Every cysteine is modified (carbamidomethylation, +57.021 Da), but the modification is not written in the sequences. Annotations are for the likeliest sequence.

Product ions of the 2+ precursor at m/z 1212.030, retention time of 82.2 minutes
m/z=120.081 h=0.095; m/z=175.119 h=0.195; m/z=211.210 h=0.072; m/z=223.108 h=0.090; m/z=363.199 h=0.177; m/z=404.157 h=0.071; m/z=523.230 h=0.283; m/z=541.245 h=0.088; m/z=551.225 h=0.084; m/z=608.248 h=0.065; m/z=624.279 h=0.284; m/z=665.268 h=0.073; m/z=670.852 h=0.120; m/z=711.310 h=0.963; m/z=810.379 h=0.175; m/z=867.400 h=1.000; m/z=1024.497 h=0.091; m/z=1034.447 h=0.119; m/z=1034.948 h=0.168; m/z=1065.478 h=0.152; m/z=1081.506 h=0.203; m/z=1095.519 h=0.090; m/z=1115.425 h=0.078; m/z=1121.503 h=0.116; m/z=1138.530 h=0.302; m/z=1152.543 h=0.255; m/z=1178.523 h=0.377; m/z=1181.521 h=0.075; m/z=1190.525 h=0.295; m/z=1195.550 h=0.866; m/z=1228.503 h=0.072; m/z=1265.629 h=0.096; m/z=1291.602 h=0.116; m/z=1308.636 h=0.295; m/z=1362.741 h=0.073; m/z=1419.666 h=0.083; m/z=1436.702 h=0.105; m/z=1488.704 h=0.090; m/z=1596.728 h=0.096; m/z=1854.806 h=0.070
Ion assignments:
175.119,y1
363.199,y3
523.230,y4
624.279,y5
711.310,y6
810.379,y7
867.400,y8
1081.506,y10
1138.530,y11
1195.550,y12
1308.636,y13
1436.702,y14
1596.728,y15
1854.806,y19
1115.425,b12
1228.503,b13
1121.503,y11-NH3
1178.523,y12-NH3
1291.602,y13-NH3
1419.666,y14-NH3
404.157,b5-H2O
551.225,b6-H2O
608.248,b7-H2O
665.268,b8-H2O
223.108,a2
120.081,immonium F
Likeliest peptide: SYGGGFGGGSCQLGGGR[+0.9840]GVSTCSTR
Chance of being right: 0.99
Modified residues: citrullination on R17
Formula: C96H151N33O37S2
Matched intensity: 78%
Protein: Keratin, type I cytoskeletal 13 (KRT13, P13646)
Protein positions: 11-35
Organism: Homo sapiens

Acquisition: This one is from Homo sapiens. Recorded for this sample: material: stimulated saliva; extract: LysC and trypsin digest; method: nano-LC C18 reversed phase, Q Exactive HF, top12 DDA HCD. The method of fragmentation was HCD.